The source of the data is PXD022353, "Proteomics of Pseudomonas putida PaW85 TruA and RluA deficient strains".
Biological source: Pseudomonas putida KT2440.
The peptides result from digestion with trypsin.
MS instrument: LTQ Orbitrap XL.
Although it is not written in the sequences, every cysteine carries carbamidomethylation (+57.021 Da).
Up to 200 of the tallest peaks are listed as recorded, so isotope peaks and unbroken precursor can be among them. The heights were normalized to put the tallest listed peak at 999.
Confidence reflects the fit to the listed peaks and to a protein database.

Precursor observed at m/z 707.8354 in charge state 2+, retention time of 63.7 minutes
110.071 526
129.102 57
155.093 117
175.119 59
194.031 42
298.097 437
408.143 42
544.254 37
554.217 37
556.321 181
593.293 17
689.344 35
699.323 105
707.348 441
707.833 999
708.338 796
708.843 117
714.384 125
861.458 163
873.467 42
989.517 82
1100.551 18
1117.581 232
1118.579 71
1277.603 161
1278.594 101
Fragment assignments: 175.119 y(1), 556.321 y(5), 714.384 y(7), 861.458 y(8), 989.517 y(9), 1117.581 y(10), 1277.603 y(11), 298.097 b(2), 554.217 b(4), 1100.551 y(10)-NH3, 408.143 b(3)-H2O, 699.323 prec-NH3^2, 707.833 prec^2, 110.071 immonium H, 708.338 prec^2 13C, 708.843 prec^2 13C2, 1118.579 y(10) 13C
Top hit: HCQQFGTPIGNR
Confidence: high, 99%
Next best: none
Modifications: only the fixed ones; Theoretical neutral mass: 1413.6572 Da; Precursor error: -0.6 ppm; Intensity explained: 82%; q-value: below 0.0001; From protein: Bifunctional glutamine synthetase adenylyltransferase/adenylyl-removing enzyme (glnE, Q88QZ4); Position in protein: 155-166; Taxon: Pseudomonas putida; Observed mass: 1413.656 Da; Residues whose order the peaks leave open: G6-T7, P8-N11